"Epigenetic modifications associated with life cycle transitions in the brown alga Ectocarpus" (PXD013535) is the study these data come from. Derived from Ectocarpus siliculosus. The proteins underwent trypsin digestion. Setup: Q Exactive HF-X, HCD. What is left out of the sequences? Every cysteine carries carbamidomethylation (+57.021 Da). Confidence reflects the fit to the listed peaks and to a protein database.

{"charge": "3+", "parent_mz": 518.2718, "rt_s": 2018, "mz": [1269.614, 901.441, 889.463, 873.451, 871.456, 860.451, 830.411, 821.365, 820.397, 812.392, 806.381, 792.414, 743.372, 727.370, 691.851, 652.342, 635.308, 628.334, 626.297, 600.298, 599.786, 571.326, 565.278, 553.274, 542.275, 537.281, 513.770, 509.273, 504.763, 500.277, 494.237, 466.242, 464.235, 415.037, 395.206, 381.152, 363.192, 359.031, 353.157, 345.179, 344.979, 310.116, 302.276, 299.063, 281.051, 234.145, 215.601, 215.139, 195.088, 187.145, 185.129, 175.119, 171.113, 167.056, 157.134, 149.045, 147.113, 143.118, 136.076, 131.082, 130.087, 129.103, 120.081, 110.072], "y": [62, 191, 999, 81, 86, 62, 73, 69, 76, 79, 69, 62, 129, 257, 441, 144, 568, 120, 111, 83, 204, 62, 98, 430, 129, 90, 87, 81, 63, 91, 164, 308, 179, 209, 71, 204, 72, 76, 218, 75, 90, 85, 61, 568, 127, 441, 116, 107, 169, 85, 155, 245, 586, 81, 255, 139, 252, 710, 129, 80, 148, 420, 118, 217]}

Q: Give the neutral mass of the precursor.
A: 1551.794 Da, where the mass equals 3 times (m/z − 1.00728).

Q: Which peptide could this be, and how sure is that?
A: VAIADGHPTNITESK [99%]

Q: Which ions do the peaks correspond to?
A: 110.072 imm. H, 129.103 y1-H2O, 130.087 y1-NH3, 143.118 a2, 147.113 y1, 157.134 internal AI-CO, 171.113 b2, 185.129 internal AI, 187.145 internal IT-CO, 195.088 internal GH, 215.139 internal IT, 234.145 y2, 310.116 internal DGH, 345.179 y3-H2O, 363.192 y3, 381.152 internal ADGH, 464.235 y4, 504.763 y9-H2O(2+), 509.273 b6-H2O, 513.770 y9(2+), 542.275 y10(2+), 599.786 y11(2+), 626.297 y12-H2O(2+), 635.308 y12(2+), 691.851 y13(2+), 727.370 y14(2+), 792.414 y7, 871.456 y8-H2O, 889.463 y8, 1269.614 y12
Likely interfering peptide: RLETAGDSAVSAYGR, charge 3, m/z 518.26; its peaks: 175.119 y1, 395.206 y3, 466.242 y4, 553.274 y5, 652.342 y6, 743.372 b7, 901.441 b9